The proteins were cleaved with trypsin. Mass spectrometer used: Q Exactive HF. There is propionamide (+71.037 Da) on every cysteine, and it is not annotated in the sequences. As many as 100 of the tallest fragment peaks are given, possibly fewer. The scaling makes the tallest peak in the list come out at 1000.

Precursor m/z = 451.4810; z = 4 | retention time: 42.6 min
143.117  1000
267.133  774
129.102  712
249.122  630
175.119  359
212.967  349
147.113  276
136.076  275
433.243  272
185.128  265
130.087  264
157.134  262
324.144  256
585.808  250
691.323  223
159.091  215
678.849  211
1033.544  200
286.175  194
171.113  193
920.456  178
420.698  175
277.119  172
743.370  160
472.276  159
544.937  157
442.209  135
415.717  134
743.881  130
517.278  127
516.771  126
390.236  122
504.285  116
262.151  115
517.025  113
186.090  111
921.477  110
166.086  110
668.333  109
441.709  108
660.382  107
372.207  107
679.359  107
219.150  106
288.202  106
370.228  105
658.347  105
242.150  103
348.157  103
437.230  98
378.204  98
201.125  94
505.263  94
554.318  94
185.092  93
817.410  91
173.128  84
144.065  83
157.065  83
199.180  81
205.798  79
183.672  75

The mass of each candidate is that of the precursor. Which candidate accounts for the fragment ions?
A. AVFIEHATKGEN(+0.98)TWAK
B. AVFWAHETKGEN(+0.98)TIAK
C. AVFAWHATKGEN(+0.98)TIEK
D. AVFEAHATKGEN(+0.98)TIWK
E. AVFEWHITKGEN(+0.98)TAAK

Selected: E, AVFEWHITKGEN(+0.98)TAAK.

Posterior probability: 0.98
Labelled peaks: 129.102 [y1-18]; 130.087 [y1-17]; 143.117 [a2]; 147.113 [y1]; 159.091 [W immonium]; 171.113 [b2]; 201.125 [y2-17]; 390.236 [y4]; 437.230 [WHI internal]; 505.263 [y5]; 517.278 [y10(2+)]; 544.937 [y14(3+)]; 585.808 [y11(2+)]; 678.849 [y12(2+)]; 691.323 [y7]; 743.370 [y13(2+)]; 920.456 [y9]; 1033.544 [y10]